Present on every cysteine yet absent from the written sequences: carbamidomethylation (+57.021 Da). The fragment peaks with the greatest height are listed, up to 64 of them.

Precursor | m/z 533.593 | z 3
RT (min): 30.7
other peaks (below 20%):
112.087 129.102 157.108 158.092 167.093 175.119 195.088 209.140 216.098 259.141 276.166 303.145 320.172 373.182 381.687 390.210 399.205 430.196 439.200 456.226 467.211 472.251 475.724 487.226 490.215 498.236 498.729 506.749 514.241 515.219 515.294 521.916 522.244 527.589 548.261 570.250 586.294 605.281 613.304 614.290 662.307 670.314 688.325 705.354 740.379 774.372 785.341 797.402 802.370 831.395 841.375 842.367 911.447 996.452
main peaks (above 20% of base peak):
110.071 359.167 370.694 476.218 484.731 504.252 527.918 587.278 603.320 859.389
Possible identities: {"RSDIDTNGHVNNTR": "almost certain"}
Matched intensity: 83%; Bonds covered: 11 of 13; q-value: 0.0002; Order not fixed by the main ion series: R1-D3
Matched peaks:
110.071	H immonium
112.087	R-NH3 immonium
157.108	y1-H2O
158.092	y1-NH3
167.093	GH-CO internal
175.119	y1
195.088	GH internal
216.098	TN internal
259.141	y2-NH3
276.166	y2
359.167	b3
370.694	y6^2+
373.182	y3-NH3
390.210	y3
399.205	y7^2+
430.196	b8^2+
456.226	y8^2+
472.251	b4
487.226	y4-NH3
490.215	b9-NH3^2+
498.236	y9-NH3^2+
498.729	b9^2+
504.252	y4
506.749	y9^2+
527.589	parent-H2O^3+
527.918	parent-NH3^3+
548.261	b10^2+
570.250	b5-NH3
586.294	y5-NH3
587.278	b5
603.320	y5
605.281	b11^2+
662.307	b12^2+
670.314	b6-H2O
688.325	b6
740.379	y6
774.372	a7
785.341	b7-NH3
797.402	y7
802.370	b7
831.395	a8
841.375	b8-H2O
842.367	b8-NH3
859.389	b8
911.447	y8
996.452	b9

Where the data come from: The digest was prepared with trypsin. Instrument: Orbitrap Exploris 480; fragmentation: HCD.